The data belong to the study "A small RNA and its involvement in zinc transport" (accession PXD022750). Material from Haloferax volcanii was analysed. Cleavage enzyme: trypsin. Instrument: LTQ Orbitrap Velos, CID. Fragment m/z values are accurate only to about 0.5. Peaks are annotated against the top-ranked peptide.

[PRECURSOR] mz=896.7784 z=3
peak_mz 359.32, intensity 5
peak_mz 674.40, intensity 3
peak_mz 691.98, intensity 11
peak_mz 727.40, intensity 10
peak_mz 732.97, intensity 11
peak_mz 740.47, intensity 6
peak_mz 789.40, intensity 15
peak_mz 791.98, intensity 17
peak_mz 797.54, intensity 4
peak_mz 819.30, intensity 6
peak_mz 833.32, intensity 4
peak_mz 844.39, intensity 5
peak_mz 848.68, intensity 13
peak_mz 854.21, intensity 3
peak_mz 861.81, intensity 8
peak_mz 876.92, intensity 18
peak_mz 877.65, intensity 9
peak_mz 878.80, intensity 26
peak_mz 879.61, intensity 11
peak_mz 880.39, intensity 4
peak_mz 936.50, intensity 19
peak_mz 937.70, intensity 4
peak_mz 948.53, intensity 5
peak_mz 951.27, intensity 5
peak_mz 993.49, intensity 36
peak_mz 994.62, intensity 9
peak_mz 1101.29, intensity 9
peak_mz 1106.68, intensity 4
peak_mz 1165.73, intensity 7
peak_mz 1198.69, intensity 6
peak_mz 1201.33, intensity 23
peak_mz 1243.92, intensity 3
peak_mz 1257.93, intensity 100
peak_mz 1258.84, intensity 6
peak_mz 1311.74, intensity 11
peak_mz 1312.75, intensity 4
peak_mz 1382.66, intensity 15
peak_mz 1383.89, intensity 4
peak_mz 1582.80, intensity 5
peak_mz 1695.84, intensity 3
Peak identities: y3 +AIR at 359.32, y6 +DAE at 674.40, y7 +D at 789.40, y8 +F at 936.50, y9 +G at 993.49, y10 +L at 1106.68, b7 at 740.47, b11 at 1198.69, b12 +L at 1311.74, b13 +A at 1382.66, b13^2 at 691.98, b14^2 +A at 727.40, b15 +E at 1582.80, b15^2 at 791.98, b16 +L at 1695.84, b16^2 at 848.68, b17^2 +G at 876.92, b21^2 at 1101.29, b22^2 +E at 1165.73, b23^2 +A at 1201.33, b24^2 +I at 1257.93, y9 isotope at 994.62, b12 isotope at 1312.75
Candidate sequences:
#1 ELLVDAVDDLDLAAELGFDDAEAIR (0.90)
Modified residues: none
Elemental formula: C117H186N28O44
Calculated monoisotopic mass: 2687.3178 Da
Precursor mass error: -1.6 ppm
Backbone bonds with an ion: 14 of 24
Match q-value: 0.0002
Observed mass: 2687.313 Da